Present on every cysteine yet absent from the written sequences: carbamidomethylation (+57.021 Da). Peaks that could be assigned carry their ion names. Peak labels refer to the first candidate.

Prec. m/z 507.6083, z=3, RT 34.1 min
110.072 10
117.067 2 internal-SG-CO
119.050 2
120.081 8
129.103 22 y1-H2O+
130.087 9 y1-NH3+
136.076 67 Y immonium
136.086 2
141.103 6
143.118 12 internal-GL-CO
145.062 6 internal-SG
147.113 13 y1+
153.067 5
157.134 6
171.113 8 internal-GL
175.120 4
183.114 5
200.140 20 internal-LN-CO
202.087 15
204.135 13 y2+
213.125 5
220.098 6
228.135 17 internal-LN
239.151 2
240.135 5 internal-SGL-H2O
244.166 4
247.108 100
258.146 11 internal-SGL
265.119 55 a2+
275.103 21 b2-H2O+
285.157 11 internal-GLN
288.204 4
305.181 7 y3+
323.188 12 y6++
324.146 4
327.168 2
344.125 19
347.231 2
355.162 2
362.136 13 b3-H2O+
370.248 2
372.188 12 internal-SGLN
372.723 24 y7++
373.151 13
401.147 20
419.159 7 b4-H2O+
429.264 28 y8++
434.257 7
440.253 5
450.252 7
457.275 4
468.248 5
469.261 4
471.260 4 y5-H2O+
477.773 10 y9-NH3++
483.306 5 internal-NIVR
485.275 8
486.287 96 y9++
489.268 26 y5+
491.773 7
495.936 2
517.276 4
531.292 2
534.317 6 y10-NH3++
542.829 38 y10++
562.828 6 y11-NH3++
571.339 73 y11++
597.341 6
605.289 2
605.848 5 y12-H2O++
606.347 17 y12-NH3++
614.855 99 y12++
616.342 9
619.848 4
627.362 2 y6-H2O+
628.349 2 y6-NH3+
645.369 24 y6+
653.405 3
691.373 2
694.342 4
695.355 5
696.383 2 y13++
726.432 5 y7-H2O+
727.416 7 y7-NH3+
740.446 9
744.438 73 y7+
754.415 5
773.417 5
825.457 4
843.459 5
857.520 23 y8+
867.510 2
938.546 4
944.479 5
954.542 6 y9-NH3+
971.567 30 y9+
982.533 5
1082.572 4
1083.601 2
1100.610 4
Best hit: EYSGLNIVRPSTGK
Assignment confidence: 99%
Modified residues: none
Formula: C66H109N19O22
Bonds covered: 12 of 13
Protein match: UBX domain-containing protein 2B (UBXN2B, Q14CS0)
Residues: 70-83
Order taken from the database: P10-S11

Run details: This one is from Homo sapiens. Fragment ions were generated by HCD.